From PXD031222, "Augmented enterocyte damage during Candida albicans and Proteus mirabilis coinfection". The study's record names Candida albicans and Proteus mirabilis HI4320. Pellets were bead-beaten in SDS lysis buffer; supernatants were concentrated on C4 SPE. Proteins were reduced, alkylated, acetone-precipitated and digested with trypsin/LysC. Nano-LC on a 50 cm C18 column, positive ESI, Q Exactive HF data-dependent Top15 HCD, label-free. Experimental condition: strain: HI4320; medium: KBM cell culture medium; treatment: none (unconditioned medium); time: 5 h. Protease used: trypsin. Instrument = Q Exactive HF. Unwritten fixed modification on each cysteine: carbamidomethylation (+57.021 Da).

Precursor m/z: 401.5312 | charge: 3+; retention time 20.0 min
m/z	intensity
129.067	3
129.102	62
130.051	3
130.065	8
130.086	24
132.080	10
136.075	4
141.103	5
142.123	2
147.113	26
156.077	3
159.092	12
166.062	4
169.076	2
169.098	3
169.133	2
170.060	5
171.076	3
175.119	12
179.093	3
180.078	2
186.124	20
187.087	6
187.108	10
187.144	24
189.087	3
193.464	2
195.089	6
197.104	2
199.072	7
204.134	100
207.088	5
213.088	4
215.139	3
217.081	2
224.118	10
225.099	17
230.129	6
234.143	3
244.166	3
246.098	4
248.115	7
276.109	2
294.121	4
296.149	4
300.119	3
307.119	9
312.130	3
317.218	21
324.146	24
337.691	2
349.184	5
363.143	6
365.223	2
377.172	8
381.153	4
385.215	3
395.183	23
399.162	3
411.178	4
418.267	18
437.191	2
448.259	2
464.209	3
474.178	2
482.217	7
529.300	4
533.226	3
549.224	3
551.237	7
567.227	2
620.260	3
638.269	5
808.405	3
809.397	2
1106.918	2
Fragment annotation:
y1-H2O 129.10
y1-NH3 130.09
y1 147.11
W immonium 159.09
y2-H2O 186.12
y2-NH3 187.11
int TI-CO 187.14
b3-H2O²⁺ 189.09
int HS-CO 197.10
int SE-H2O 199.07
y2 204.13
int HS-H2O 207.09
int TI 215.14
int SE 217.08
int HS 225.10
a2 230.13
int HSS-H2O 294.12
int WH-CO 296.15
int HSS 312.13
y3 317.22
int WH 324.15
b3-H2O 377.17
b3 395.18
int HSSS 399.16
int WHS 411.18
y4 418.27
b4-H2O 464.21
b4 482.22
y5-H2O 529.30
b5-H2O 551.24
b6-H2O 638.27
y8 808.41
Interpretation: AWHSSSETIGK [99%]
Theoretical neutral mass: 1201.5728 Da; Error: -0.8 ppm; Explained intensity: 72%; Backbone bonds with an ion: 6 of 10; Protein match: Alkyl hydroperoxide reductase C (ahpC, B4ETU3); Protein positions: 81-91; Species: Proteus mirabilis; Measured neutral mass: 1201.572 Da; Residues the ladder does not order: A1-H3, S5-E7